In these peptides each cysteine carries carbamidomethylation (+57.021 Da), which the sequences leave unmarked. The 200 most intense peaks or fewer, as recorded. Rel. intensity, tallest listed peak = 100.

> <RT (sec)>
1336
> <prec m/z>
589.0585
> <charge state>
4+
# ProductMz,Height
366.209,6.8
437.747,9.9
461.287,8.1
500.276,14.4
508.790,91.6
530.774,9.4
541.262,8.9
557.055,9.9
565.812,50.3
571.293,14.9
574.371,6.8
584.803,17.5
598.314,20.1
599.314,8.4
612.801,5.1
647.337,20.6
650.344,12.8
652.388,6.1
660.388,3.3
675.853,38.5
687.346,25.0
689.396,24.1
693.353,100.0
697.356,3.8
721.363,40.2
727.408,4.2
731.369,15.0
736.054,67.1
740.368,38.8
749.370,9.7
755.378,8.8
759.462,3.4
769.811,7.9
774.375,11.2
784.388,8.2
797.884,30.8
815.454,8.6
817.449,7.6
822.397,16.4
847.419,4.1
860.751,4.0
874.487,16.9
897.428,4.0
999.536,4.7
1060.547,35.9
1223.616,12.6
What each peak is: 437.747 is b7^2; 500.276 is y9-NH3^2; 508.790 is y9^2; 530.774 is b9^2; 565.812 is y10^2; 584.803 is precursor-NH3^4; 598.314 is y16^3; 647.337 is y11^2; 650.344 is y17^3; 652.388 is y6-NH3; 660.388 is b5; 675.853 is y12^2; 693.353 is y18^3; 731.369 is y13-H2O^2; 736.054 is y19^3; 740.368 is y13^2; 759.462 is b6; 797.884 is y14^2; 815.454 is y7-NH3; 847.419 is y15^2; 874.487 is b7; 999.536 is y9-NH3; 1060.547 is b9; 1223.616 is b10
Best match: FKERVVDEGYNPSYGARPLR (high, 99%)
Cleavages seen: 11 of 19
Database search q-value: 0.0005
Observed mass: 2352.205 Da

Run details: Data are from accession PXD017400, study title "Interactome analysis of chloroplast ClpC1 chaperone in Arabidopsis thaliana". The sample was taken from Arabidopsis thaliana. In vivo substrate trapping of the chloroplast chaperone CLPC1 in Arabidopsis thaliana. Rosette leaf extracts from plants expressing STREPII-tagged CLPC1 wild type or a Walker B trap mutant were affinity purified and analysed by gel-slice LC-MS/MS to find enriched interactors. Conditions of this sample: material: rosette leaf, StrepTactin affinity eluate. Proteolysis: trypsin. The measurements were made on Q Exactive.